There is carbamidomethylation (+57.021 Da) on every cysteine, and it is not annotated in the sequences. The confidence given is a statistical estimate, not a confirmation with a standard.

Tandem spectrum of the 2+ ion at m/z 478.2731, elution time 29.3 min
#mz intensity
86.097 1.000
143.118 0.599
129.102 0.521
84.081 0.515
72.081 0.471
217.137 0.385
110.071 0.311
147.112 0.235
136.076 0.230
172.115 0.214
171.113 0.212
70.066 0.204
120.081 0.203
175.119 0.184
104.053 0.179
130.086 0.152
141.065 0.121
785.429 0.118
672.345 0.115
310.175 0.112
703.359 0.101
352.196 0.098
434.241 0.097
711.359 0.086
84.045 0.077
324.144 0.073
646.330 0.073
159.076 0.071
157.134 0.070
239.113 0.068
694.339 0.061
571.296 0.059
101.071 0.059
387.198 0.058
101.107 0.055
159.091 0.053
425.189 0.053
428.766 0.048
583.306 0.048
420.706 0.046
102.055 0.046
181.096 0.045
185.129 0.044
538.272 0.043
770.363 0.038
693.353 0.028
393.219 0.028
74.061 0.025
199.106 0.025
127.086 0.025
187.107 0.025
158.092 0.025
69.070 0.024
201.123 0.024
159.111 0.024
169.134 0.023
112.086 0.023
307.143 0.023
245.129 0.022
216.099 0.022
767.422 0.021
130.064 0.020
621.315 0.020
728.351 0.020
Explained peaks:
mz,ion
86.10,imm(L/I)
143.12,a2
129.10,y1-H2O
84.08,imm(K-NH3)
72.08,imm(V)
110.07,imm(H)
147.11,y1
171.11,b2
130.09,y1-NH3
785.43,y6
672.35,y5
352.20,int LTH
434.24,y3
324.14,int HW
239.11,int TH
571.30,y4
101.11,imm(K)
159.09,imm(W)
425.19,int THW
538.27,int LTHW
393.22,y6^2
74.06,imm(T)
767.42,y6-H2O
Plausible peptides:
- AVLTHWTK (98%)
Modified residues: none; Chemical formula: C45H70N12O11; Intensity explained: 61%; Backbone bonds with an ion: 5 of 7; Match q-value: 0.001; Source protein: Phosphotransferase (DPMN_066705, A0A9D3YWT8); Location: 225-232; Organism: Dreissena polymorpha; Order taken from the database: A1-V2, W6-T7

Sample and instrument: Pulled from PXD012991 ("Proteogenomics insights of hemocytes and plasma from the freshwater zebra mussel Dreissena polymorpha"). Organism(s): Dreissena polymorpha. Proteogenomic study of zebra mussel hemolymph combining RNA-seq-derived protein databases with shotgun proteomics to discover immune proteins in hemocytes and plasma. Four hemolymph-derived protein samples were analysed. Protease: trypsin. Instrument of acquisition: Q Exactive.